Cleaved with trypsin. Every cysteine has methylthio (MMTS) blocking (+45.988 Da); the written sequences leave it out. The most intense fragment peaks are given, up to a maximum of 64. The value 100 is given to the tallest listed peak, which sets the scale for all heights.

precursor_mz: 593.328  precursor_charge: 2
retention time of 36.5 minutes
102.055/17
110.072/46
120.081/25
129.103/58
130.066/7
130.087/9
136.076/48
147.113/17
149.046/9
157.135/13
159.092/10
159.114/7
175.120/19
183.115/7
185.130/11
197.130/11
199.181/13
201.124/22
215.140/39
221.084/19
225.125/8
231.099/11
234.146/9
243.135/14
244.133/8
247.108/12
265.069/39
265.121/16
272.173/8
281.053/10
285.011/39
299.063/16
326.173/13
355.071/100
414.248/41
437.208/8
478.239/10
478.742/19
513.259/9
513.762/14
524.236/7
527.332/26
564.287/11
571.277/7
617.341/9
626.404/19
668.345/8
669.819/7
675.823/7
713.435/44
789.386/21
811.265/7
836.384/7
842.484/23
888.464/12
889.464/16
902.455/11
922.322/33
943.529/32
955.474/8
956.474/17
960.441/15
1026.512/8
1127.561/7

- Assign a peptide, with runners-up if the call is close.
  ELTESVLPAAR
Conf.: high, 99%

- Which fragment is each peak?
  102.055 a1; 175.120 y1; 215.140 a2; 225.125 b2-H2O; 243.135 b2; 326.173 b3-H2O; 414.248 y4; 527.332 y5; 626.404 y6; 713.435 y7; 842.484 y8; 943.529 y9